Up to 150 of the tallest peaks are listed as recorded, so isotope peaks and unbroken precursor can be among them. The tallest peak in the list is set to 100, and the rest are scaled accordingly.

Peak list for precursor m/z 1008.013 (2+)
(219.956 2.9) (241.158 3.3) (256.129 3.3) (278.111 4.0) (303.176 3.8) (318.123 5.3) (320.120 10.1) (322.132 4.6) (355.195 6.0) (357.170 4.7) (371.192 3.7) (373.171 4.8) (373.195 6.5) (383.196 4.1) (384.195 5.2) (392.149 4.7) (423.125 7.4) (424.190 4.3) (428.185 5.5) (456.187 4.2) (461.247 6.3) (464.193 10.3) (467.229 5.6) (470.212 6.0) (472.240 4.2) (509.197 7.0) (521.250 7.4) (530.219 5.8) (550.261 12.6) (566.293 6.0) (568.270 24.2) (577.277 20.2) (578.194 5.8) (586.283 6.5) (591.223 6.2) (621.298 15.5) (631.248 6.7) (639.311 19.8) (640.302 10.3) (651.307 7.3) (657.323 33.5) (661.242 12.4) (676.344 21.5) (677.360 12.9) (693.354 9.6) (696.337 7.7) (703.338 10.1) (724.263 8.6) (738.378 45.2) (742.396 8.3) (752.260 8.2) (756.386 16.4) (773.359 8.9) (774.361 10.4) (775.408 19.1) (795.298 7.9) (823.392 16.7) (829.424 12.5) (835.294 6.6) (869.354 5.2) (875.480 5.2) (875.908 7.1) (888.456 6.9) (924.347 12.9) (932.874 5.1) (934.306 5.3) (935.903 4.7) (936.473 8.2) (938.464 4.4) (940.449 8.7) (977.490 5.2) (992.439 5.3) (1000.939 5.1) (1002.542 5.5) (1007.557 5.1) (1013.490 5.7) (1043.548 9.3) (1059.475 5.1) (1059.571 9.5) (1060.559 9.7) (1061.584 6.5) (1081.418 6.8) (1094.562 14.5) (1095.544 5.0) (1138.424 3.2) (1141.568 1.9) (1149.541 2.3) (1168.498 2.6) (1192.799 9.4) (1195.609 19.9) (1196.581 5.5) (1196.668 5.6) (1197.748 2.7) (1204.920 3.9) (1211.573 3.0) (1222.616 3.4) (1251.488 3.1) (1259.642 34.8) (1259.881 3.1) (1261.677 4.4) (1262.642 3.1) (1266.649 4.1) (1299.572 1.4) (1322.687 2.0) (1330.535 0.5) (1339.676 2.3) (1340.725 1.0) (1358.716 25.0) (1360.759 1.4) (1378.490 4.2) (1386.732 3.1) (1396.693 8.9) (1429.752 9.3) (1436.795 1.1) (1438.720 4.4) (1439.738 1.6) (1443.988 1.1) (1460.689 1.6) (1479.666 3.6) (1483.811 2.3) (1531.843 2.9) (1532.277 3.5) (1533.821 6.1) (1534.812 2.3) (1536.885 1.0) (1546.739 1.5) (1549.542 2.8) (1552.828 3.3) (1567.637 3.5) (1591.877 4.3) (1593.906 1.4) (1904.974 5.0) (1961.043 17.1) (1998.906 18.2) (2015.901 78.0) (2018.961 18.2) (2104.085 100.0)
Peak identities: 318.123 = y2-17, 371.192 = b3, 464.193 = y3, 467.229 = b4-18, 568.270 = b5-18, 577.277 = y4, 586.283 = b5, 639.311 = b6-18, 657.323 = b6, 676.344 = y5, 738.378 = b7-18, 756.386 = b7, 775.408 = y6, 938.464 = b9-18, 1002.542 = y8, 1013.490 = b10, 1059.571 = y9, 1222.616 = b12-18, 1259.642 = y11, 1339.676 = b13, 1358.716 = y12, 1429.752 = y13, 1533.821 = b15-18, 1534.812 = b15-18 isotope
Best match: ELQNTAVAEGQVVVLEC(cam)R
Certainty: 99%
Monoisotopic mass: 2014.0153 Da; Matched intensity: 28%; Bonds covered: 10 of 17; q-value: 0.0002; Protein match: Palladin (PALLD, Q8WX93); Protein positions: 446-463; Species: Homo sapiens; Precursor neutral mass: 2014.011 Da; Stretches of unproven order: E1-Q3, N4-T5, A8-E9, Q11-V12, E16-R18

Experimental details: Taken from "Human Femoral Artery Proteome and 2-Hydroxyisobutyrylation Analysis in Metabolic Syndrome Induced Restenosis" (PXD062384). The analysed material came from Homo sapiens. Digestion was done with trypsin. Instrument = timsTOF Pro. Fragment peaks have been charge-reduced to 1+ wherever their charge could be determined.